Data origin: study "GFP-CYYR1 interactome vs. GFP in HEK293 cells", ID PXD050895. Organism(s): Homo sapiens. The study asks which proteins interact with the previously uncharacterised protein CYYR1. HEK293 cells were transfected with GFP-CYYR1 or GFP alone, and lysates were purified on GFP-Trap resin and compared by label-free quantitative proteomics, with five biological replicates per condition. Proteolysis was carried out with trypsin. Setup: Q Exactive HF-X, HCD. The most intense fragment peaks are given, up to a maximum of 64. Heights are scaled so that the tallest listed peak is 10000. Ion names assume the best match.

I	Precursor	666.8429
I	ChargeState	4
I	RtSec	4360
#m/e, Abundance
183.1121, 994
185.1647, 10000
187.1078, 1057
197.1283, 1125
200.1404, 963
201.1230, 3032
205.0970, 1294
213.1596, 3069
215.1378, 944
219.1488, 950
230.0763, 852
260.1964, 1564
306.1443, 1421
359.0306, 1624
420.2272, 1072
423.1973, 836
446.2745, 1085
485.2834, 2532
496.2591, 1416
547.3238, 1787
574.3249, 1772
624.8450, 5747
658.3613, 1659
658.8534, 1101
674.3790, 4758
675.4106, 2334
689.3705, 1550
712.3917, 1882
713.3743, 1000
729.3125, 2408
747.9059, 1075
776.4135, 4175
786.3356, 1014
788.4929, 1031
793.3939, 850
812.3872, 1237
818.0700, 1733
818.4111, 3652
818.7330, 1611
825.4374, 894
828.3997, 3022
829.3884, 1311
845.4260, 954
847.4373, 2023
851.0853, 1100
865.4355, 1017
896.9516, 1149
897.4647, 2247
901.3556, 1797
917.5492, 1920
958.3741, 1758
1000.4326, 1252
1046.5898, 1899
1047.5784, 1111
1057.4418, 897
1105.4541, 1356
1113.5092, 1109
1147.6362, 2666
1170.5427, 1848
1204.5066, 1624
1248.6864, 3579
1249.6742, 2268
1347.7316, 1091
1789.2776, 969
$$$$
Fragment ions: {"a2": 185.1647, "y10^2": 624.8450, "y11^2": 674.3790, "y13^2": 776.4135, "y21^3 13C": 818.4111, "y10": 1248.6864, "b2": 213.1596, "internal VT": 201.1230, "y9": 1147.6362, "y5": 675.4106, "y7": 917.5492, "y8": 1046.5898, "b6": 712.3917, "b11": 1170.5427, "y4": 547.3238, "y9^2": 574.3249, "y21^3": 818.0700, "y2": 260.1964, "internal GF": 205.0970, "b10": 1113.5092, "y22^3": 851.0853, "y11": 1347.7316, "y3": 446.2745, "y12^2": 747.9059, "y6": 788.4929, "internal VT-H2O": 183.1121, "y14-NH3^2": 825.4374, "internal DN": 230.0763}
Potential peptides:
1) IVDRIDNDGDGFVTTEELKTWIK: 0.99
Chemical formula: C118H186N30O40 | Mass error: -0.7 ppm | Intensity explained: 57% | Bonds covered: 15 of 22 | Source protein: Reticulocalbin-1 (RCN1, Q15293) | Location: 87-109